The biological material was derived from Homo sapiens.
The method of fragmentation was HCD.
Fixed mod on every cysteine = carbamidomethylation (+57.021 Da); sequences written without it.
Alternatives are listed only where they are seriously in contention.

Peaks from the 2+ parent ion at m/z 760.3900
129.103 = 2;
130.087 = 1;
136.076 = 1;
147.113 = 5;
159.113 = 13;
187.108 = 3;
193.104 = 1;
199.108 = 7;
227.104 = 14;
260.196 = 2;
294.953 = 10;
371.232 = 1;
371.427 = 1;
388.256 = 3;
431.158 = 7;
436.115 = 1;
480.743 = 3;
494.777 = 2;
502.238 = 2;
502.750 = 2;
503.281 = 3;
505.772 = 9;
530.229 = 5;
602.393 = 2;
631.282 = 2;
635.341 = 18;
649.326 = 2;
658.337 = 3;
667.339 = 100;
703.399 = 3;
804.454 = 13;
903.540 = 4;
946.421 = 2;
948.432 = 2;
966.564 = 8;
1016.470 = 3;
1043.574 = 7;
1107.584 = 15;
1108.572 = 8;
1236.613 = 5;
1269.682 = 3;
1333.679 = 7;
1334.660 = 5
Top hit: SVPEGM[+15.9949]VTSLDQLK
Chance of being right: 99%
Chemical formula: C64H110N16O24S; Calculated monoisotopic mass: 1518.7600 Da; Error: +3.6 ppm; Explained intensity: 77%; Source protein: Sister chromatid cohesion protein DCC1 (DSCC1, Q9BVC3); Protein positions: 295-308; Neutral mass: 1518.765 Da; Residues the ladder does not order: S1-V2, G5-V7, S9-L10
Labelled peaks:
mz,ion
147.113,y1
260.196,y2
388.256,y3
503.281,y4
703.399,y6
804.454,y7
1107.584,y10
1236.613,y11
1333.679,y12
667.339,y12 2+
187.108,b2
129.103,y1-H2O
130.087,y1-NH3
371.232,y3-NH3
1043.574,y10-CH4SO
635.341,y12-CH4SO 2+
658.337,y12-H2O 2+
159.113,a2
199.108,internal PE-CO
227.104,internal PE
431.158,internal PEGM[+15.9949]
530.229,internal PEGM[+15.9949]V
631.282,internal PEGM[+15.9949]VT